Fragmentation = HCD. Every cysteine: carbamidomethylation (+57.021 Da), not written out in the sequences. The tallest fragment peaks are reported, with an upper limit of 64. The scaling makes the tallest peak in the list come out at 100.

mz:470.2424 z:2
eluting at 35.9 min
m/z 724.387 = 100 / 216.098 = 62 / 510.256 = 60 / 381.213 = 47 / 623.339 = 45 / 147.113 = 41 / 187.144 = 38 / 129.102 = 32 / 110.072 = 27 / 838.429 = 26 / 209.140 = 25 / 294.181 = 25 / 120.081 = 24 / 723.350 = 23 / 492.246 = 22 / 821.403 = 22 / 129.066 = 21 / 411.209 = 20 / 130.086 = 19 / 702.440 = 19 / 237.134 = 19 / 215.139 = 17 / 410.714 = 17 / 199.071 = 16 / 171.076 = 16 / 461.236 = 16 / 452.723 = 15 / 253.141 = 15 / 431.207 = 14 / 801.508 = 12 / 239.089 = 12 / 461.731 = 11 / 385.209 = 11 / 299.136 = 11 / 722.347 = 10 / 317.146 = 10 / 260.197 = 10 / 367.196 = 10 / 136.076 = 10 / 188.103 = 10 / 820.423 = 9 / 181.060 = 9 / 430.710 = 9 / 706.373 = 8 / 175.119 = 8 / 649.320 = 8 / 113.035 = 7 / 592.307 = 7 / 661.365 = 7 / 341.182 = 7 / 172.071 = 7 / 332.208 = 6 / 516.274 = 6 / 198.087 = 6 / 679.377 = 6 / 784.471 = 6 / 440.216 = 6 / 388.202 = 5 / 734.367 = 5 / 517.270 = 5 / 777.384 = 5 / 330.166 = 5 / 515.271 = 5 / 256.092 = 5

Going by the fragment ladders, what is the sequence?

The precursor m/z of 470.2424 at charge 2+ translates to a neutral mass of 938.470 Da.

y fragments, read from the C-terminus, starting with one water and one proton (19.018):
y1 147.113: +128.095 = K
y2 294.181: +147.068 = F
y3 381.213: +87.032 = S
y4 510.256: +129.043 = E
y5 623.339: +113.083 = L/I
y6 724.387: +101.048 = T
y7 838.429: +114.042 = N
Gap between the last y ion and the whole peptide (MH+): 101.05 = T

Take a proton (1.007) as the start and read the b series from the N-terminus:
b2 216.098: +215.091 = a gap consistent with N + T, or Q + S
b3 317.146: +101.048 = T

Peptide match TNTLESFK; calc. mass 938.471 Da. Note that the steps do not separate L from I.

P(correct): 0.99
Peak annotations: y6 (724.387); b2 (216.098); y4 (510.256); y3 (381.213); y5 (623.339); y1 (147.113); internal-TL-CO (187.144); y1-H2O (129.102); y7 (838.429); y2 (294.181); imm F (120.081); y4-H2O (492.246); y7-NH3 (821.403); y7-NH3^2 (411.209); y1-NH3 (130.086); internal-TL (215.139); y7-H2O^2 (410.714); b2-NH3 (199.071); precursor-H2O^2 (461.236); precursor-NH3^2 (461.731); b3-H2O (299.136); b3 (317.146); a2 (188.103); y7-H2O (820.423); y6-H2O (706.373); b2-H2O (198.087); internal-LES (330.166)